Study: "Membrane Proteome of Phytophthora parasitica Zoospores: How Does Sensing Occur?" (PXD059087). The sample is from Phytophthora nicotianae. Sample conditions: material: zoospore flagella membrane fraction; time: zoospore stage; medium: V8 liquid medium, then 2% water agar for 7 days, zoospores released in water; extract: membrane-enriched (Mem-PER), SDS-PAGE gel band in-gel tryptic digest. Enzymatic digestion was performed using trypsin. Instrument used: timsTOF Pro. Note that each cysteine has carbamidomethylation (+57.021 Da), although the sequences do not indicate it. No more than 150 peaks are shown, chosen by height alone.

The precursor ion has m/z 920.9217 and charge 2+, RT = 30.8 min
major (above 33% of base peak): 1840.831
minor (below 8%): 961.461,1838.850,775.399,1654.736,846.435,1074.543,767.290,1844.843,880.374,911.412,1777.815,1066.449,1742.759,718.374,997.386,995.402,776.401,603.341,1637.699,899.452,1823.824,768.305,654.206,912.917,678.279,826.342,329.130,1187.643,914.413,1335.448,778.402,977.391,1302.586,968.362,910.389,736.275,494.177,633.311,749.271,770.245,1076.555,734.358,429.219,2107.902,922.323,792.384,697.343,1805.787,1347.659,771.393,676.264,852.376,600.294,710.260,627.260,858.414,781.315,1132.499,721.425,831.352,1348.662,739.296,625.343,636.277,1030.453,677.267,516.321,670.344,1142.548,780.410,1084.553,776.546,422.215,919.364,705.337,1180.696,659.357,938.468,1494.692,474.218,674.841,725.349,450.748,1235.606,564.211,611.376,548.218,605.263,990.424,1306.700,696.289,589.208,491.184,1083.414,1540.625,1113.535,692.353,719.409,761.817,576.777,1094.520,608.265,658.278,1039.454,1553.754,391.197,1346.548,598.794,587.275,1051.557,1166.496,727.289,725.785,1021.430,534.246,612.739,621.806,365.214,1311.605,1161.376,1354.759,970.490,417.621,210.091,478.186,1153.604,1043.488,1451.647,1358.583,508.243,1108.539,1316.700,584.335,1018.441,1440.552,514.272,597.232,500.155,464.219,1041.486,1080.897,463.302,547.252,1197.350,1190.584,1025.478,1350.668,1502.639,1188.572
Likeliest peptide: VSCM[Oxidation]CILDAGDSDILR
Confidence: good, 90%
Mods: oxidation on M4
Monoisotopic mass: 1839.8165 Da
Mass error: +6.7 ppm
Matched intensity: 70%
Bonds covered: 12 of 15
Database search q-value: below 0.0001
Source protein: 60S ribosomal protein L30 (L914_18857, W2FTT6)
Location: 91-106
Organism: Phytophthora nicotianae
Order not fixed by the main ion series: V1-S2, I14-R16
Explained peaks:
329.130 b(3)-H2O
494.177 b(4)
516.321 y(4)
534.246 M[Oxidation]CIL internal
603.341 y(5)
654.206 b(5)
718.374 y(6)
739.296 a(6)
767.290 b(6)
775.399 y(7)
776.401 y(7) isotope
846.435 y(8)
852.376 a(7)
880.374 b(7)
961.461 y(9)
977.391 b(8)-H2O
995.402 b(8)
1066.449 b(9)
1074.543 y(10)
1347.659 y(12)
1348.662 y(12) isotope
1440.552 b(13)
1494.692 y(13)
1637.699 y(14)-NH3
1654.736 y(14)
1840.831 precursor